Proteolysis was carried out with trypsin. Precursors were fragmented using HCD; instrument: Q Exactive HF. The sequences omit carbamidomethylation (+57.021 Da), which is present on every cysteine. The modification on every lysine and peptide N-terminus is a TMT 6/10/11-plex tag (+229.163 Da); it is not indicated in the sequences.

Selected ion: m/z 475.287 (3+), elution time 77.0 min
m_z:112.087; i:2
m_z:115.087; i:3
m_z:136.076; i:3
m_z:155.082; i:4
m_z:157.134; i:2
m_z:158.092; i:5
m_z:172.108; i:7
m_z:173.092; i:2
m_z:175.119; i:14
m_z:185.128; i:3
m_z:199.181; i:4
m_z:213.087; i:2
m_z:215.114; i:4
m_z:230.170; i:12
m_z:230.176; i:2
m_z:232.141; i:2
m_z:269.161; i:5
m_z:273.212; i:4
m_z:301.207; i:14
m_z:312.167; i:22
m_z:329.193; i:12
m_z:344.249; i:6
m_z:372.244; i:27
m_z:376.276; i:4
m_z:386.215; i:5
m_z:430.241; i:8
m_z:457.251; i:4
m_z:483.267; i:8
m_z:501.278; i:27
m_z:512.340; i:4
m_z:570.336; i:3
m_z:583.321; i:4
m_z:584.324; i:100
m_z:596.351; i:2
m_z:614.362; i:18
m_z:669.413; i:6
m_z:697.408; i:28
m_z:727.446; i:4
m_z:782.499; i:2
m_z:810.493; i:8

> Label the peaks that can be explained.
y1 175.119 | y2 232.141 | y3 329.193 | y4 430.241 | y5 501.278 | y6 614.362 | y7 727.446 | b1 301.207 | b2 372.244 | b4 584.324 | b5 697.408 | b6 810.493 | y1-NH3 158.092 | y2-NH3 215.114 | y3-NH3 312.167 | y5-H2O 483.267 | y6-H2O 596.351 | a1 273.212 | a2 344.249 | a5 669.413 | a6 782.499 | internal PG 155.082 | internal IA-CO 157.134 | internal AT 173.092 | internal IA 185.128 | internal PD 213.087 | R-NH3 immonium 112.087 | cleaved tag 230.170

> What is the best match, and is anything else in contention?
AAPDILIATPGR
Confidence in the match: high, 99%

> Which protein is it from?
Probable ATP-dependent RNA helicase DDX27 (DDX27, Q96GQ7), residues 307 to 318.

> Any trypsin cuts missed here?
None present.